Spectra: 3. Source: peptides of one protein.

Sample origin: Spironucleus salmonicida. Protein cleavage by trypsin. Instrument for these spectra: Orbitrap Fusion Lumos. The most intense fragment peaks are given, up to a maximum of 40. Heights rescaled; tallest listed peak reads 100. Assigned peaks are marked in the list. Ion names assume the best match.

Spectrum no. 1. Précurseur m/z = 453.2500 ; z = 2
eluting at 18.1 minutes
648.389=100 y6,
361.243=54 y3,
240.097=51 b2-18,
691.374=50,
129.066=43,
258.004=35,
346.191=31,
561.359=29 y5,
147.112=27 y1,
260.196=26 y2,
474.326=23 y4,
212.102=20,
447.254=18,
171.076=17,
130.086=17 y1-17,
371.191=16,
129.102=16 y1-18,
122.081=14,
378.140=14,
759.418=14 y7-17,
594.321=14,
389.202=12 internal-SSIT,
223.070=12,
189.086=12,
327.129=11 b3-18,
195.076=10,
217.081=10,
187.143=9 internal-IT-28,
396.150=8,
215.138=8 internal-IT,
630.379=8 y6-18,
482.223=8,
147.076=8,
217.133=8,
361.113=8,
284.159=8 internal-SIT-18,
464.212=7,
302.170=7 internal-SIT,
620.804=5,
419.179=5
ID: EQSSITLK
Certainty: very strong

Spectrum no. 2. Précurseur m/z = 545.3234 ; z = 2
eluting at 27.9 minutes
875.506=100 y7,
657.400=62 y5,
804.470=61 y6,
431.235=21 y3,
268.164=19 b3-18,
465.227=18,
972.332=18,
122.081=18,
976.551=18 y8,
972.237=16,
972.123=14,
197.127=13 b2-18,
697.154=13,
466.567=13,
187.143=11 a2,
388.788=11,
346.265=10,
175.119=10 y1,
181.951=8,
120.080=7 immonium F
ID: LTAFILQQR
Certainty: very strong

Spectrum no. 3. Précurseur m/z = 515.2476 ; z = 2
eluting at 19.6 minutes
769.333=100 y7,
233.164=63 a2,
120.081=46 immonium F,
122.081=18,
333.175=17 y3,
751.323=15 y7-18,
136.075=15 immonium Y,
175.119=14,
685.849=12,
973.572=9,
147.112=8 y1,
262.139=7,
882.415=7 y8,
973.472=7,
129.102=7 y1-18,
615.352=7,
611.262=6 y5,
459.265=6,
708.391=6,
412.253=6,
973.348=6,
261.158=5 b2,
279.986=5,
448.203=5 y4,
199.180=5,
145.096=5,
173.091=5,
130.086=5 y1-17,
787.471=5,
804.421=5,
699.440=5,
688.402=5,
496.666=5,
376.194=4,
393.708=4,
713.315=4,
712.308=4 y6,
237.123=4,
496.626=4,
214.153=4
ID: FIGTYDGEK
Certainty: very strong

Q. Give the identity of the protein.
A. DNA-directed RNA polymerase subunit (SS50377_13671, V6LNV7).